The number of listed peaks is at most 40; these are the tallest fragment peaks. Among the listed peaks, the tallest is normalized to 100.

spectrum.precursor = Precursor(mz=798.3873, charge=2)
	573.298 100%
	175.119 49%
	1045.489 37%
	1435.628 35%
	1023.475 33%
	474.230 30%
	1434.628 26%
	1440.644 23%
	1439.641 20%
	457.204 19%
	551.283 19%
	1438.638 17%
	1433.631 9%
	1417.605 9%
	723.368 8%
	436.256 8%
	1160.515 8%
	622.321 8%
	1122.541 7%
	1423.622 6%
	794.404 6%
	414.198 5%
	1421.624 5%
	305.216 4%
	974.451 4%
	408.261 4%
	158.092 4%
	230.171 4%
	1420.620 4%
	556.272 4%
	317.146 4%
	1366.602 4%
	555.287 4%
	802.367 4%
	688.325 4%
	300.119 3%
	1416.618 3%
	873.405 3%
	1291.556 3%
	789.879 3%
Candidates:
1. (tmtpro)-MDATANDVPSDR (prob. 99%)
Chemical formula: C58[13C]7H107N17[15N]2O25S; Share of listed intensity explained: 68%; Bond coverage: 9 of 11; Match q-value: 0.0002; From protein: Protein disulfide-isomerase A4 (PDIA4, P13667); Position in protein: 583-594
Ion assignments:
y1+: 175.119
y4+: 474.230
y5+: 573.298
y6+: 688.325
y7+: 802.367
y8+: 873.405
y9+: 974.451
y10+: 1045.489
y11+: 1160.515
b1+: 436.256
b2+: 551.283
b3+: 622.321
b4+: 723.368
b5+: 794.404
b7+: 1023.475
b8+: 1122.541
y1-NH3+: 158.092
y4-NH3+: 457.204
y5-H2O+: 555.287
y5-NH3+: 556.272
a1+: 408.261
parent-NH3++: 789.879
int PSD: 300.119
whole tag: 305.216

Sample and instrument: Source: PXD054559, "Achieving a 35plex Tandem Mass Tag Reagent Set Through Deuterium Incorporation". Species: Homo sapiens. Recorded for this sample: material: cells. For digestion, trypsin was used. Tandem mass spectra were obtained by HCD.